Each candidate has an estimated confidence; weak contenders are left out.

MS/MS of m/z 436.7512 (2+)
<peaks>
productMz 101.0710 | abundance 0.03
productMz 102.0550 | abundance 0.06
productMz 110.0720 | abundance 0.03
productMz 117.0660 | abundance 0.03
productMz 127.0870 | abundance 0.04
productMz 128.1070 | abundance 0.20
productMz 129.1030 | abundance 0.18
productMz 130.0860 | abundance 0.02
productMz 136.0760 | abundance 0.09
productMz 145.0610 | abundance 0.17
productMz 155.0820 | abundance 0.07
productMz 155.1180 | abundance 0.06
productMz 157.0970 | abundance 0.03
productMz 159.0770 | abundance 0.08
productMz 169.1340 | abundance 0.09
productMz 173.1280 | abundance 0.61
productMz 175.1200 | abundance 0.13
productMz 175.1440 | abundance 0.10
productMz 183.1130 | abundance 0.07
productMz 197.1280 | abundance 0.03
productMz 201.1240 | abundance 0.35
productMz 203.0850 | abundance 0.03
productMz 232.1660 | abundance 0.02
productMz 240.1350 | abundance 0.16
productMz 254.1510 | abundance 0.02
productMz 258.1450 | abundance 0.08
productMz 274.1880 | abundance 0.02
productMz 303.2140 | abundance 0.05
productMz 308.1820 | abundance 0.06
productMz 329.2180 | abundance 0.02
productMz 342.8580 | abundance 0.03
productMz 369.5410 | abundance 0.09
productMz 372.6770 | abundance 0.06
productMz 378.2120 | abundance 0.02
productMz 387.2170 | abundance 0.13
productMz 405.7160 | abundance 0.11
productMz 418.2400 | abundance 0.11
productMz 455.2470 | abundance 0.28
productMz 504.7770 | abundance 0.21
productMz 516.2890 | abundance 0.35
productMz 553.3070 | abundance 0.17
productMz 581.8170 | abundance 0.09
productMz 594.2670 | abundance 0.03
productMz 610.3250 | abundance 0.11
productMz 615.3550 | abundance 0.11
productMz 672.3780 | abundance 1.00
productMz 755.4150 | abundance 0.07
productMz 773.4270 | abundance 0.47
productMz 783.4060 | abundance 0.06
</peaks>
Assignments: 175.1200 (y1), 274.1880 (y2), 516.2890 (y4), 615.3550 (y5), 308.1820 (y5 2+), 672.3780 (y6), 773.4270 (y7), 387.2170 (y7 2+), 201.1240 (b2), 258.1450 (b3), 755.4150 (y7-H2O), 378.2120 (y7-H2O 2+), 183.1130 (b2-H2O), 240.1350 (b3-H2O), 173.1280 (a2), 129.1030 (GV-CO internal), 157.0970 (GV internal), 159.0770 (TG internal), 101.0710 (imm. Q)
Interpretation: VTGVQNVR
Estimated probability: 99%
Molecular formula: C36H65N13O12
Error: +0.3 ppm
Backbone bonds with an ion: 6 of 7
Peptide ends: one end was not made by the enzyme
Order taken from the database: Q5-N6

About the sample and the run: The digest was prepared with trypsin. The instrument used was Q Exactive.